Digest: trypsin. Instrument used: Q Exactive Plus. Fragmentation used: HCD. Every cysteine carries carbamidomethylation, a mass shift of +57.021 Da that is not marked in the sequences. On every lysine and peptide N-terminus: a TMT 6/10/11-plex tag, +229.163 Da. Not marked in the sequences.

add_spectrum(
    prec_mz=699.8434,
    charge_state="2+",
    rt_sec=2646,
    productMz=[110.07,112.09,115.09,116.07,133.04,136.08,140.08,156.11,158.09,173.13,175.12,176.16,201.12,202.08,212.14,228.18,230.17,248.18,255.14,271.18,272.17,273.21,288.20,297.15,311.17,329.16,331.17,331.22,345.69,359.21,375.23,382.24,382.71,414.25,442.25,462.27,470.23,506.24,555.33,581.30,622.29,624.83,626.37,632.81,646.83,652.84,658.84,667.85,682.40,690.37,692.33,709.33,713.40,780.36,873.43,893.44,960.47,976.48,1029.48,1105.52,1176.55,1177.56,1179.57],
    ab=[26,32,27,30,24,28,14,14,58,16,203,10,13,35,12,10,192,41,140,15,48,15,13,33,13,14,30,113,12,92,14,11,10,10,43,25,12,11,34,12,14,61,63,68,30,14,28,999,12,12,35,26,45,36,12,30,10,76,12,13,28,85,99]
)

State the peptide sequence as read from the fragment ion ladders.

Precursor m/z 699.8434, charge 2+, neutral mass 1397.672 Da.

y series, reading in from the C-terminus, initial value water plus a proton (19.018):
y1 175.12: +156.10 = R
y2 288.20: +113.08 = L/I
y3 375.23: +87.03 = S
y4 462.27: +87.04 = S
y5 622.29: +160.02 = C(+57.02)
y6 709.33: +87.04 = S
y7 780.36: +71.03 = A
y8 893.44: +113.08 = L/I
From the final y ion to the full peptide (MH+): 505.24 = maybe E + M(+15.99), after taking off the terminal +229.16; order not shown

b series | from N-terminus | start H+ (1.007):
b1 359.21: +358.20 = E with the terminal +229.16
b2 506.24: +147.03 = M(+15.99)
b4 690.37: +184.13 = maybe A + L/I; order not shown

Matched peptide: EM[+15.9949]LASCSSLR. Calculated mass: 1397.685 Da. The mass differences alone cannot distinguish L from I.

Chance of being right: 0.99
Identified fragments: 175.12 [y1]; 288.20 [y2]; 375.23 [y3]; 462.27 [y4]; 622.29 [y5]; 709.33 [y6]; 780.36 [y7]; 893.44 [y8]; 359.21 [b1]; 506.24 [b2]; 690.37 [b4]; 158.09 [y1-NH3]; 271.18 [y2-NH3]; 976.48 [y9-CH4SO]; 442.25 [b2-CH4SO]; 555.33 [b3-CH4SO]; 626.37 [b4-CH4SO]; 713.40 [b5-CH4SO]; 873.43 [b6-CH4SO]; 960.47 [b7-CH4SO]; 331.22 [a1]; 667.85 [prec-CH4SO++]; 112.09 [R-NH3 immonium]; 133.04 [C(cam) immonium]; 230.17 [cleaved tag]